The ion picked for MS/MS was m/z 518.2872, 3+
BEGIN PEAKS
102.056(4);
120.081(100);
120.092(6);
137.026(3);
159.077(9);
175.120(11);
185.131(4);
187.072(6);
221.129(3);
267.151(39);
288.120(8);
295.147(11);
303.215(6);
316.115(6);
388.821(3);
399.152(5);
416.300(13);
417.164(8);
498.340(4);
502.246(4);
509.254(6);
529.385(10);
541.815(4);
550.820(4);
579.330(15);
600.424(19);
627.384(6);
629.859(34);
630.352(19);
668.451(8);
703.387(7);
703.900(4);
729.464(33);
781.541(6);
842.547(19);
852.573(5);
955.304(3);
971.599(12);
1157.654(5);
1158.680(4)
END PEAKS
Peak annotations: imm E 102.056; imm F 120.081; int(TG) 159.077; y1+ 175.120; int(AI) 185.131; int(GE) 187.072; a2+ 267.151; int(TGE) 288.120; b2+ 295.147; y2+ 303.215; int(GEE) 316.115; y3+ 416.300; int(TGEE) 417.164; y4+ 529.385; y9-H2O++ 541.815; y9++ 550.820; y10++ 579.330; y5+ 600.424; y11++ 629.859; y12++ 703.387; y6+ 729.464; y7+ 842.547; y8+ 971.599; y10+ 1157.654
Best hit: FFTGEEIEAILKR, 0.99
Mods: none | Theoretical neutral mass: 1551.8297 Da | Error: +6.5 ppm | Share of listed intensity explained: 81% | Bond coverage: 12 of 12 | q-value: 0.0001 | From protein: Aspartate--tRNA(Asp/Asn) ligase (aspS, A0A1M6IE55) | Protein positions: 377-389 | Neutral mass: 1551.840 Da

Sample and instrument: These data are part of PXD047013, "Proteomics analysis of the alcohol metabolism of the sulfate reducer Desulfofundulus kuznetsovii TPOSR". Sample from Desulfofundulus sp. TPOSR. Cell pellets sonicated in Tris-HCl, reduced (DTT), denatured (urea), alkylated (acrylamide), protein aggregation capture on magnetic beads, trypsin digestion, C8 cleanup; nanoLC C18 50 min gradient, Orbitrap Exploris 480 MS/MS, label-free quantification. Recorded for this sample: strain: TPOSR (DSM 110707); genome: GCF_011393055.1; material: cells; treatment: lactate (20 mM) as electron donor; time: mid-exponential phase. Protein cleavage by trypsin. The instrument was Orbitrap Exploris 480, and the fragmentation method was HCD.